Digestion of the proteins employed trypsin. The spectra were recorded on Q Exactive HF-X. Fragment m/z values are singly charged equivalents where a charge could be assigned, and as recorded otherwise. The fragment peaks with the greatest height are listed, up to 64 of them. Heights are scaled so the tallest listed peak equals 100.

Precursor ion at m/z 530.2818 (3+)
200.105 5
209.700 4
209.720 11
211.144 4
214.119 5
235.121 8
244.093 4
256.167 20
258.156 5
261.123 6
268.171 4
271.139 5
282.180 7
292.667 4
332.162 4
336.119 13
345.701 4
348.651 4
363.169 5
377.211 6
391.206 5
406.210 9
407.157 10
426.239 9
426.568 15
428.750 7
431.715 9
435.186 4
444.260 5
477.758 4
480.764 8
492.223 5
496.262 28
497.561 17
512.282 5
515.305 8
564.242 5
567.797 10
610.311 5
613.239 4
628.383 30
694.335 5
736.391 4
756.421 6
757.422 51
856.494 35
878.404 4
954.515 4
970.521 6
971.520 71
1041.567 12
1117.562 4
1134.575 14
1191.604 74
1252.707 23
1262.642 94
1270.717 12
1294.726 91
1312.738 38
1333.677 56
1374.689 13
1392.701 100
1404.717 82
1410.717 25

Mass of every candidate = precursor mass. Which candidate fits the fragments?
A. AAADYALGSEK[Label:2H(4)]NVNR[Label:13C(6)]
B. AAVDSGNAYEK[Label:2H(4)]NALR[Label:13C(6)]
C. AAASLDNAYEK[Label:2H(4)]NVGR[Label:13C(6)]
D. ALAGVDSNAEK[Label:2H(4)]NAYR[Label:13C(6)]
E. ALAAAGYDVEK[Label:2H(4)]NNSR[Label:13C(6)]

E. How many b and y ions does each candidate match? 3 for A, 0 for B, 1 for C, 3 for D and 14 for E.

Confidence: 0.99
Fragment assignments: internal AAG at 200.105, internal AAA at 214.119, b3 at 256.167, y2 at 268.171, internal AAAG at 271.139, internal GYD at 336.119, internal AAGY at 363.169, internal AGYD at 407.157, y7²⁺ at 428.750, internal GYDV at 435.186, y4 at 496.262, y9²⁺ at 567.797, y5 at 628.383, y6 at 757.422, y7 at 856.494, y8 at 971.520, y9-NH3 at 1117.562, y9 at 1134.575, y10 at 1191.604, y11 at 1262.642, y12 at 1333.677, y13 at 1404.717